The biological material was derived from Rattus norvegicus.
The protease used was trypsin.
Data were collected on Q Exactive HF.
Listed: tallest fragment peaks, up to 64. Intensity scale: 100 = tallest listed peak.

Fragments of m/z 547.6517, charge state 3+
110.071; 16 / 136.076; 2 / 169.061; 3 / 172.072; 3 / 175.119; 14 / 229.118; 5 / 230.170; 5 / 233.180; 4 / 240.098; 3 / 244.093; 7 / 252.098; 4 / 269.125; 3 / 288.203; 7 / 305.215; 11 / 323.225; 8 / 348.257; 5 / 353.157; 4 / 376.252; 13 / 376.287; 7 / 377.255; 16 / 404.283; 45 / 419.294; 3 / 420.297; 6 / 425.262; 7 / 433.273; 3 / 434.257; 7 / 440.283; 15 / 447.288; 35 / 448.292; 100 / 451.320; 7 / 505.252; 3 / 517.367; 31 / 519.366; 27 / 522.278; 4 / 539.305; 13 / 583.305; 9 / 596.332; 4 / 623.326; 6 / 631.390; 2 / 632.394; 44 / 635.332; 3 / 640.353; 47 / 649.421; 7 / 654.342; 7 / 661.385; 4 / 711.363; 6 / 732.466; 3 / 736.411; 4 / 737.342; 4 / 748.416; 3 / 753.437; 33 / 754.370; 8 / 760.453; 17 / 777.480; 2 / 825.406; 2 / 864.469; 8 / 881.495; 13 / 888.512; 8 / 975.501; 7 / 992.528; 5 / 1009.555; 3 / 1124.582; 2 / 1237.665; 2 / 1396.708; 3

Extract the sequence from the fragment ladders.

Precursor: m/z 547.6517; charge: 3+; neutral mass: 1639.933 Da.

The y ions, taken from the C-terminus, build up from water plus a proton (19.018):
y1 175.119: +156.101 = R
y2 288.203: +113.084 = L/I
y3 425.262: +137.059 = H
y4 539.305: +114.043 = N
y5 640.353: +101.048 = T
y6 753.437: +113.084 = L/I
y7 881.495: +128.058 = Q
y8 1009.555: +128.060 = Q
y9 1124.582: +115.027 = maybe D
y10 1237.665: +113.083 = L/I
From the final y ion to the whole peptide (MH+): 403.28 = V with the terminal +304.21

b series, N-terminal residue first, counted from a proton (1.007):
b1 404.283: +403.276 = V with the terminal +304.21
b2 517.367: +113.084 = L/I
b3 632.394: +115.027 = maybe D
b4 760.453: +128.059 = Q
b5 888.512: +128.059 = Q

From these steps alone: (+304.21)-VL<115.027>QQLTNHLR. I and L are not distinguished.

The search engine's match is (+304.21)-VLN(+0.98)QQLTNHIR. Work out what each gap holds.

The gap of 115.027 is N(+0.98), calculated 115.027.
Total: 1639.933 Da calculated, 1639.933 Da from the precursor.

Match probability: 0.99
Peak assignments: 640.35 [y5] | 404.28 [b1] | 632.39 [b3] | 753.44 [y6] | 517.37 [b2] | 760.45 [b4] | 110.07 [H immonium] | 175.12 [y1] | 539.31 [y4] | 881.50 [y7] | 305.22 [whole tag] | 864.47 [y7-17] | 888.51 [b5] | 376.29 [a1] | 425.26 [y3] | 288.20 [y2] | 244.09 [N(+0.98)Q internal] | 623.33 [y5-17] | 992.53 [y8-17] | 229.12 [LN(+0.98) internal] | 736.41 [y6-17] | 522.28 [y4-17] | 353.16 [TNH internal] | 1009.56 [y8] | 1124.58 [y9] | 1237.67 [y10]